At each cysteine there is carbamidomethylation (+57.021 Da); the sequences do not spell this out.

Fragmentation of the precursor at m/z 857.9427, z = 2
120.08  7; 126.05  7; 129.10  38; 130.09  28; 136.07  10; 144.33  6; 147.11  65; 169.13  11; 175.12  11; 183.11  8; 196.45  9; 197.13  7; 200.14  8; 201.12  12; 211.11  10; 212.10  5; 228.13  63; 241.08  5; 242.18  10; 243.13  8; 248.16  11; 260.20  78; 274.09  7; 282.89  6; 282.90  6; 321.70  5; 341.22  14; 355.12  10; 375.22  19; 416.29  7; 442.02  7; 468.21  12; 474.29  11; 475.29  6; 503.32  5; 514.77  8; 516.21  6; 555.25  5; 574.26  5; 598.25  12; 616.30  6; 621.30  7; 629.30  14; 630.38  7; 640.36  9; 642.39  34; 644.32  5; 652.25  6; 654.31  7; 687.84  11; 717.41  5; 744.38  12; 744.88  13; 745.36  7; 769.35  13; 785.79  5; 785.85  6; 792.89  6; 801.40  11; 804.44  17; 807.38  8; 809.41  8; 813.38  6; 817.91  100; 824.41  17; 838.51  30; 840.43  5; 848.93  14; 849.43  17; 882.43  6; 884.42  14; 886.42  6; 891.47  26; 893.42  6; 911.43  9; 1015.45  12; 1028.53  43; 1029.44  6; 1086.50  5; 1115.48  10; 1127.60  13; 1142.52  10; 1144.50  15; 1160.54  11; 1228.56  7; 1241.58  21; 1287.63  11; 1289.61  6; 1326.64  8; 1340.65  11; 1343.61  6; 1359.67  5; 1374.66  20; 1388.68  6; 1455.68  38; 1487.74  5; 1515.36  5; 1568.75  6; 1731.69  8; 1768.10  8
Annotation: y(1)-H2O+ = 129.10 | y(1)-NH3+ = 130.09 | y(1)+ = 147.11 | LS-H2O internal = 183.11 | a(2)+ = 200.14 | LS internal = 201.12 | b(2)-NH3+ = 211.11 | b(2)+ = 228.13 | y(2)-H2O+ = 242.18 | y(2)+ = 260.20 | b(3)+ = 341.22 | y(3)+ = 375.22 | y(4)+ = 474.29 | y(10)++ = 514.77 | b(12)++ = 621.30 | y(6)+ = 630.38 | y(12)++ = 644.32 | y(13)++ = 687.84 | y(7)+ = 717.41 | y(14)++ = 744.38 | y(14)++ iso1 = 744.88 | y(15)-NH3++ = 792.89 | y(15)++ = 801.40 | y(8)+ = 804.44 | b(7)-NH3+ = 807.38 | b(7)+ = 824.41 | precursor-H2O++ = 848.93 | precursor-NH3++ = 849.43 | y(9)+ = 891.47 | b(8)-H2O+ = 893.42 | b(8)+ = 911.43 | y(10)+ = 1028.53 | y(11)+ = 1127.60 | b(11)+ = 1142.52 | b(12)+ = 1241.58 | y(12)+ = 1287.63 | b(13)+ = 1340.65 | y(13)+ = 1374.66 | b(14)+ = 1455.68 | y(14)+ = 1487.74 | b(15)+ = 1568.75
Top hit: INLSCVHSSSGVVDIK
Probability correct: 0.99
Calculated monoisotopic mass: 1713.8720 Da | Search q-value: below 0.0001 | Precursor neutral mass: 1713.871 Da | Order not shown by the fragments: none

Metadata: Biological source: Sparus aurata. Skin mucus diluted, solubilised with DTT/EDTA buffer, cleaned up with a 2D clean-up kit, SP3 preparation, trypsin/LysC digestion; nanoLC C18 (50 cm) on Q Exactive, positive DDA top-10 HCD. The sample: material: skin mucus; treatment: hypoxia. The peptides result from digestion with trypsin. MS/MS acquired on Q Exactive.